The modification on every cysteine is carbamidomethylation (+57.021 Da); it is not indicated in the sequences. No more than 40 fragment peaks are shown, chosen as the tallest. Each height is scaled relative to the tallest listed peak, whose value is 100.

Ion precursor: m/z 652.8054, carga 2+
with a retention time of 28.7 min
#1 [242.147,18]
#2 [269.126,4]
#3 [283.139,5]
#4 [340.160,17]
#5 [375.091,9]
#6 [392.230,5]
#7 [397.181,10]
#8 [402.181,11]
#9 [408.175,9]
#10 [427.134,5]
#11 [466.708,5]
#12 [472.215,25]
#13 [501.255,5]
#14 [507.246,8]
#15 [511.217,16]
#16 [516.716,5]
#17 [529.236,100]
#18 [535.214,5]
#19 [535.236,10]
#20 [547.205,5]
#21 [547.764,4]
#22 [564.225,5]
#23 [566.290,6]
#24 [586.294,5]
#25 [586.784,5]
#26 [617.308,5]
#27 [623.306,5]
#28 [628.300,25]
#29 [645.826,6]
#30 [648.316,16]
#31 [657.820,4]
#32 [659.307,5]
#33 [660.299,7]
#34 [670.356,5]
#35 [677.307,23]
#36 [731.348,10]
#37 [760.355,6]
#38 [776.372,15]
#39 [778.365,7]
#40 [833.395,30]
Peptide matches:
1. LQCAGFVGPGQGGG (strong, 90%)
Modified residues: only the fixed ones
Calculated mass: 1303.5979 Da
Mass error: -1.3 ppm
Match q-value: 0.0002
Organism: Caulobacter vibrioides
Neutral mass: 1303.596 Da
Peptide ends: one end was not made by the enzyme
Order taken from the database: L1-Q2, A4-F6, P9-G14
Annotation: [(242.15, "b2"), (283.14, "int(PGQ)"), (340.16, "int(GPGQ)"), (397.18, "int(PGQGG)"), (402.18, "b3"), (472.22, "y6"), (529.24, "y7"), (628.30, "y8"), (659.31, "b6-H2O"), (677.31, "b6"), (776.37, "b7"), (833.40, "b8")]

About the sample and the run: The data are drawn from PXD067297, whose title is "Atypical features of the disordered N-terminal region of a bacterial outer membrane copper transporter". Sample from Caulobacter vibrioides NA1000. Protease: trypsin. Acquisition instrument: timsTOF Pro.